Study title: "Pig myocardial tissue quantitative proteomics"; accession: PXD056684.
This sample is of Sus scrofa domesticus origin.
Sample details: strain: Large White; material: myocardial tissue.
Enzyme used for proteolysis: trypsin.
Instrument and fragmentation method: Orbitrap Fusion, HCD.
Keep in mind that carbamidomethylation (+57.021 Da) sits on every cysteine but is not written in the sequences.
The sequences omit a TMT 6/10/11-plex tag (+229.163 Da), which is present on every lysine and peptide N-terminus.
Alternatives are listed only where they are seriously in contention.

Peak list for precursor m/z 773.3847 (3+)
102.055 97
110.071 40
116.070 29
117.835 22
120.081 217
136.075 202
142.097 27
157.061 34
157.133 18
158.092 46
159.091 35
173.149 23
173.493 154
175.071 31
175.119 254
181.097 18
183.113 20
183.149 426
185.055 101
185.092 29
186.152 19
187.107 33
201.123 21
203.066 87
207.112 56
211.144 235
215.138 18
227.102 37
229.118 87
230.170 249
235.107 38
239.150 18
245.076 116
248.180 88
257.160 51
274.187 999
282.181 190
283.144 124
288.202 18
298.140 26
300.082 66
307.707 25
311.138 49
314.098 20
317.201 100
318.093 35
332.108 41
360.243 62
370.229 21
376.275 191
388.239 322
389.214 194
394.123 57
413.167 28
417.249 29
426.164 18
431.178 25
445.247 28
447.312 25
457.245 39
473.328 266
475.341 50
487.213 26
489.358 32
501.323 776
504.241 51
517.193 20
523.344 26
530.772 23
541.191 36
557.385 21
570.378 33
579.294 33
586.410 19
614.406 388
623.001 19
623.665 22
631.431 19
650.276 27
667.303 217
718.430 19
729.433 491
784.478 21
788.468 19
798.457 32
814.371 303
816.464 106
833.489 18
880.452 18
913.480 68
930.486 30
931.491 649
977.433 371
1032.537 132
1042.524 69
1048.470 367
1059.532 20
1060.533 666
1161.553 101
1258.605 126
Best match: SAILDSDEPLAYFYDDVR
How sure: secure, 99%
Modifications: only the fixed ones
Calculated monoisotopic mass: 2317.1317 Da
Precursor error: +0.2 ppm
Bond coverage: 17 of 17
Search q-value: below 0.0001
Organism: Sus scrofa
Neutral mass: 2317.132 Da
Stretches of unproven order: none
Marked peaks: 274.19 -> y2, 501.32 -> b3, 1060.53 -> b8, 931.49 -> b7, 729.43 -> b5, 183.15 -> PL-CO internal, 614.41 -> b4, 977.43 -> y7, 1048.47 -> y8, 388.24 -> b2, 814.37 -> y6, 473.33 -> a3, 175.12 -> y1, 230.17 -> whole tag, 211.14 -> PL internal, 667.30 -> y5, 120.08 -> imm(F), 136.08 -> imm(Y), 389.21 -> y3, 282.18 -> PLA internal, 1032.54 -> a8, 1258.61 -> y10, 283.14 -> YF-CO internal, 245.08 -> DE internal, 816.46 -> b6, 185.06 -> DS-H2O internal, 1161.55 -> y9, 317.20 -> b1, 102.06 -> imm(E), 229.12 -> LD internal, 203.07 -> DS internal, 1042.52 -> b8-H2O, 913.48 -> b7-H2O, 300.08 -> DSD-H2O internal, 360.24 -> a2, 394.12 -> YDD internal, 207.11 -> AY-CO internal, 257.16 -> y2-NH3, 504.24 -> y4, 311.14 -> YF internal, 158.09 -> y1-NH3, 332.11 -> SDE internal, 235.11 -> AY internal, 227.10 -> EP internal, 541.19 -> FYDD internal, 318.09 -> DSD internal, 798.46 -> b6-H2O, 175.07 -> DS-CO internal, 445.25 -> PLAY internal, 650.28 -> y5-NH3, 487.21 -> y4-NH3, 431.18 -> LDSD internal, 370.23 -> b2-H2O, 201.12 -> LD-CO internal, 314.10 -> SDE-H2O internal, 586.41 -> a4, 788.47 -> a6, 426.16 -> FYD internal